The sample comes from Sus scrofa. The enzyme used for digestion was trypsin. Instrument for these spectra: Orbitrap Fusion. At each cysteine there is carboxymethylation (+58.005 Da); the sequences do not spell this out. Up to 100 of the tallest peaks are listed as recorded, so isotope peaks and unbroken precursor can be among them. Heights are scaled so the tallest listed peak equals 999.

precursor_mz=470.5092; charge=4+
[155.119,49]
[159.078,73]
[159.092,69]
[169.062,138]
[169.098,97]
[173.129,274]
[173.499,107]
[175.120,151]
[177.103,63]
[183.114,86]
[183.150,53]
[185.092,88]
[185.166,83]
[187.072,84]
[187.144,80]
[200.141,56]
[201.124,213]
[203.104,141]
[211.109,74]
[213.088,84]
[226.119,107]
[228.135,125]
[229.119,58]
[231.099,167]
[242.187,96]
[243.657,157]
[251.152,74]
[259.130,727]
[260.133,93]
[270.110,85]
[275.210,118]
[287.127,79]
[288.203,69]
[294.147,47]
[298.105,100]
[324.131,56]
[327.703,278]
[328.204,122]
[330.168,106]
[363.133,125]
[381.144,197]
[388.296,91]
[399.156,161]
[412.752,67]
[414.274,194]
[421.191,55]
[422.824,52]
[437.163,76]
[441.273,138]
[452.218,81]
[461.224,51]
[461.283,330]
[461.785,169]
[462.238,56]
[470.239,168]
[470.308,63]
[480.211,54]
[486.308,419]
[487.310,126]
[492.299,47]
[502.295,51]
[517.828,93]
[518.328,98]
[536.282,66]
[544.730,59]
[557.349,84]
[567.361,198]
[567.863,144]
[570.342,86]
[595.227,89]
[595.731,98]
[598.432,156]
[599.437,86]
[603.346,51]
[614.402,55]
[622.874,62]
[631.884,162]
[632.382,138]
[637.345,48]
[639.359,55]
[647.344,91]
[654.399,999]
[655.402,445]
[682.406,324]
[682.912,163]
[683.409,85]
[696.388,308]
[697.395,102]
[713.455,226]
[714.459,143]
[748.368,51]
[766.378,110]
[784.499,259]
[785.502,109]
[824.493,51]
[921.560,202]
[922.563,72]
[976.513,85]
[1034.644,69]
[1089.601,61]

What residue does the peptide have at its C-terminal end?
It is lysine (K).

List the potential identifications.
EGETVTEVIHGEPIIKK - very high

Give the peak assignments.
275.210 -> y2, 388.296 -> y3, 598.432 -> y5, 784.499 -> y7, 921.560 -> y8, 461.283 -> y8 2+, 1034.644 -> y9, 517.828 -> y9 2+, 567.361 -> y10 2+, 631.884 -> y11 2+, 682.406 -> y12 2+, 187.072 -> b2, 622.874 -> y11-H2O 2+, 169.062 -> b2-H2O, 298.105 -> b3-H2O, 399.156 -> b4-H2O, 159.078 -> a2, 324.131 -> HGE internal, 330.168 -> ETV internal, 461.785 -> y8 2+ isotope, 518.328 -> y9 2+ isotope, 567.863 -> y10 2+ isotope, 599.437 -> y5 isotope, 632.382 -> y11 2+ isotope, 682.912 -> y12 2+ isotope, 683.409 -> y12 2+ 2nd isotope, 785.502 -> y7 isotope, 922.563 -> y8 isotope

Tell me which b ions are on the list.
b2.

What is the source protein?
Periostin (POSTN, A0A8D1DPX1), residues 716 to 732 (other genes whose proteins hold it: 4).